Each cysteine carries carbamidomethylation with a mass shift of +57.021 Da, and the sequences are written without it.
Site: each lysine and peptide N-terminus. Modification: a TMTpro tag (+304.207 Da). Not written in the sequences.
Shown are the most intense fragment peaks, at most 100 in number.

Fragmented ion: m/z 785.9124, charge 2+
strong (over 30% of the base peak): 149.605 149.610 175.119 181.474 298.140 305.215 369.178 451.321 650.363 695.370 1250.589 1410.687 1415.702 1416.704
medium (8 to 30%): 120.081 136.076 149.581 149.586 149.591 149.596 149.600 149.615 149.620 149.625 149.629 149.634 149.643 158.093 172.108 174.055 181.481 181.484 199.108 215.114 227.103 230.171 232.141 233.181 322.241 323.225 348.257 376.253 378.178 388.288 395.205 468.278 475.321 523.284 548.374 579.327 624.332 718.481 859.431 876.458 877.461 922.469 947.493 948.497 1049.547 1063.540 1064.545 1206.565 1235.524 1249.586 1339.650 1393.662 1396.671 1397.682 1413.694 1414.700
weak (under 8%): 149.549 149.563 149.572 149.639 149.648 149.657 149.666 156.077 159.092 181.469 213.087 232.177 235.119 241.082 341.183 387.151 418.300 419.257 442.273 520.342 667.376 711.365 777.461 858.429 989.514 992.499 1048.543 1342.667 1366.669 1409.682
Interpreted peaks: Imm-Y 136.08, y1-NH3 158.09, Imm-W 159.09, y1 175.12, y2-NH3 215.11, y2 232.14, intact tag 305.22, y3-NH3 378.18, y3 395.21, b1 523.28, y5 579.33, b2 624.33, y6 650.36, a3 667.38, b3 695.37, y8-NH3 859.43, y8 876.46, y8 isotope 877.46, y9 947.49, b6 992.50, y10 1048.54, b7 1063.54, b7 isotope 1064.55
Rank 1: W(diox)TAPEAALYGR
Estimated confidence: 0.90
Elemental formula: C65[13C]7H108N16[15N]2O21
Intensity explained: 22%
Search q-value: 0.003
Observed mass: 1569.810 Da
Residues the ladder does not order: P4-E5

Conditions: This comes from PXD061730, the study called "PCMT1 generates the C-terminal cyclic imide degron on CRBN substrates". Species listed for the study: Homo sapiens and Mus musculus. Urea lysis, reduction and alkylation, methanol-chloroform precipitation, Lys-C/trypsin digestion, TMTpro 16-plex labelling, high-pH reverse-phase fractionation into 20 pooled fractions, LC-MS/MS on an Orbitrap Eclipse. Experimental condition: run type: fraction series; material: hippocampus; tmt channels: wild type and Crbn knockout mice (4 each); fraction: 14. The proteins had been digested by trypsin. Which instrument and fragmentation? Orbitrap Eclipse and HCD.